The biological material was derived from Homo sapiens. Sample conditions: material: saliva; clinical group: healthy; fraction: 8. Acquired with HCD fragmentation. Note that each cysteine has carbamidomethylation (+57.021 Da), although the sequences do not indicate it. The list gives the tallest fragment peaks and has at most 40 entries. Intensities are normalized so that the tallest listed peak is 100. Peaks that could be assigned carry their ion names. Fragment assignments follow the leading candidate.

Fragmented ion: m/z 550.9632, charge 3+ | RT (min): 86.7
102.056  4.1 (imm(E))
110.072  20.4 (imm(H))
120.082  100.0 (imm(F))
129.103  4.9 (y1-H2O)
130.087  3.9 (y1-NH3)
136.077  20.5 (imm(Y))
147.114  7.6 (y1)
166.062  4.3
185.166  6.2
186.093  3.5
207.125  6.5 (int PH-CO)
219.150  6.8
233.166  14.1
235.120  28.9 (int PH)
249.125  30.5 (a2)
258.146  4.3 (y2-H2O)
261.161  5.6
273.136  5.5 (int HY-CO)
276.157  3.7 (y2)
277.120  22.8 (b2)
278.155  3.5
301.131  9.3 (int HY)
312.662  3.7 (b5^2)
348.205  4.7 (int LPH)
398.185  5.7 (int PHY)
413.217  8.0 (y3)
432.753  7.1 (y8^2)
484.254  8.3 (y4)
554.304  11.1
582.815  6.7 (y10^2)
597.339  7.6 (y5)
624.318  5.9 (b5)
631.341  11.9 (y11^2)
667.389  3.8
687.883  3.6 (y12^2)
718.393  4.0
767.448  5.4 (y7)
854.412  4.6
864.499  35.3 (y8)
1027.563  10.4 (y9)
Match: FELPHYPGLLAHQ(+0.98)K (99%)
Mods: deamidation on Q13
Calculated monoisotopic mass: 1649.8566 Da
Mass error: +6.8 ppm
Cleavages seen: 11 of 13
Protein match: Mucin-7 (MUC7, Q8TAX7)
Precursor neutral mass: 1649.868 Da
Order taken from the database: F1-E2, G8-L9